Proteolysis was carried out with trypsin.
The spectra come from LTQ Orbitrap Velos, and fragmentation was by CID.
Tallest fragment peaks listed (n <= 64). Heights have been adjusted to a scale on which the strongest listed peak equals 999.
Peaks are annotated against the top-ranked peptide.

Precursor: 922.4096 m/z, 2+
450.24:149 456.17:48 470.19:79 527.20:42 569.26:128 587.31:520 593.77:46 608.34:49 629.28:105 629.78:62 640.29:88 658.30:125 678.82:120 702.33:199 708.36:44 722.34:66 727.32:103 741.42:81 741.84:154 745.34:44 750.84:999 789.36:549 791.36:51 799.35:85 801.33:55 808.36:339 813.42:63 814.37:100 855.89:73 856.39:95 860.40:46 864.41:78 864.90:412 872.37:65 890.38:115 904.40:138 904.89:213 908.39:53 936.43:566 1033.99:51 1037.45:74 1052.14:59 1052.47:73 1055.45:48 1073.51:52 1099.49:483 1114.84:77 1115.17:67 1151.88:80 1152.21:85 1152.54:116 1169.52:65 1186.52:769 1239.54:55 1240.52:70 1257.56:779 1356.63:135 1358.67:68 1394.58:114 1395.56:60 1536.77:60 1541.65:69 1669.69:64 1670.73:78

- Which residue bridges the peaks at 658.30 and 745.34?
  A residue mass of 87.03, that of serine (S), matches the observed gap of 87.04.

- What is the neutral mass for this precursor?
  First m/z − 1.00728, then × 2: 1842.805 Da.

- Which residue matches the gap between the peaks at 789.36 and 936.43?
  Peak-to-peak difference 147.07; matches phenylalanine (F), residue mass 147.07.

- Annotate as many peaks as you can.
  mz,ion
750.84,y13 2+
1257.56,y10
1186.52,y9
936.43,y7
789.36,y6
587.31,y4
1099.49,y8
864.90,y15 2+
808.36,y14 2+
702.33,y5
741.84,y13-H2O 2+
450.24,y3
1356.63,y11
569.26,b6-H2O
658.30,b7
678.82,y11 2+
890.38,b9-H2O
1394.58,b13
629.28,y10 2+
727.32,b8-H2O
856.39,y15-NH3 2+
640.29,b7-H2O
799.35,y14-H2O 2+
470.19,b5-H2O
1037.45,b10-H2O
855.89,y15-H2O 2+
1541.65,b14
722.34,y12 2+
593.77,y9 2+
745.34,b8

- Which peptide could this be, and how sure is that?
  DIDGSVASYFSDHFQR - 0.99

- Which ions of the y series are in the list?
  y3, y4, y5, y6, y7, y8, y9, y10, y11, y12, y13, y14 and y15.

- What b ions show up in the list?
  b7, b8, b13 and b14.

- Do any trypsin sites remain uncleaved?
  There are none.

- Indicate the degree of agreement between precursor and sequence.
  The computed m/z is 922.4159; the error is therefore -6.9 ppm.